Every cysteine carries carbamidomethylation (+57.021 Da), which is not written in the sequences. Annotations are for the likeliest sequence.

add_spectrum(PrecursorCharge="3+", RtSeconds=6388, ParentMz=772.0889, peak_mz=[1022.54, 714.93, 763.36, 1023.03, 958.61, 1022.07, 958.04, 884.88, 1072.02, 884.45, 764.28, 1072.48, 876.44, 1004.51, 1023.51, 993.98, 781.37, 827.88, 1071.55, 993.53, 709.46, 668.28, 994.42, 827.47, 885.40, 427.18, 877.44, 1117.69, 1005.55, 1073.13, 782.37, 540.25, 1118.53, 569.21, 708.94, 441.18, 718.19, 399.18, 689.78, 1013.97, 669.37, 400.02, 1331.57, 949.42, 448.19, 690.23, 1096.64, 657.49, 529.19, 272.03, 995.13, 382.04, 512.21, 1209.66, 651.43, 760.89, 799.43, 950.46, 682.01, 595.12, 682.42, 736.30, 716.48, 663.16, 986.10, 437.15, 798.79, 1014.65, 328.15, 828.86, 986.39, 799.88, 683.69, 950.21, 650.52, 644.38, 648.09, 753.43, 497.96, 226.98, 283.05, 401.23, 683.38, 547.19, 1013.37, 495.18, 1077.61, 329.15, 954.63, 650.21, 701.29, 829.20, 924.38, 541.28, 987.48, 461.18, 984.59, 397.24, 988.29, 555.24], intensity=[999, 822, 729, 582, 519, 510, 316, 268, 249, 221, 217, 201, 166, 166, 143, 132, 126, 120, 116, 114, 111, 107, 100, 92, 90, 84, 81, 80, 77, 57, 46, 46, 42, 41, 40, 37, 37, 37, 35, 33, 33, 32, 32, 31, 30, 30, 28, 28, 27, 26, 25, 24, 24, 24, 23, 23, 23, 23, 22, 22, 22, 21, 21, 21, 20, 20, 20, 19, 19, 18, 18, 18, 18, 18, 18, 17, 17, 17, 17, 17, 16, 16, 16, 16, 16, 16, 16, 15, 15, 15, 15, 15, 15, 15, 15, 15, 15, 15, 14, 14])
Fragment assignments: 272.03 [b(3)]; 399.18 [y(4)-NH3]; 529.19 [b(6)-H2O]; 657.49 [y(7)]; 714.93 [y(22)^3]; 718.19 [b(8)]; 763.36 [y(15)^2]; 827.88 [y(17)^2]; 884.88 [y(18)^2]; 958.04 [y(19)^2]; 993.98 [y(20)^2]; 1022.54 [y(21)^2]; 1072.02 [y(22)^2]
Potential peptides:
- TAVGAFNGAFATVLAHELGAAVVK 0.99
Modifications: none
Molecular formula: C106H168N28O30
Theoretical neutral mass: 2313.2481 Da
Bond coverage: 9 of 23
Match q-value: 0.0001

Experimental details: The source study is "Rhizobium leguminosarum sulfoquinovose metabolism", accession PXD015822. Material from Rhizobium cf. leguminosarum was analysed. Sample details: material: whole cell lysate; treatment: sulfoquinovose. Digestion protease: trypsin. Instrument used: LTQ Orbitrap Elite. Fragmentation used: CID. Low-resolution MS/MS; allow 0.5 m/z on fragment masses.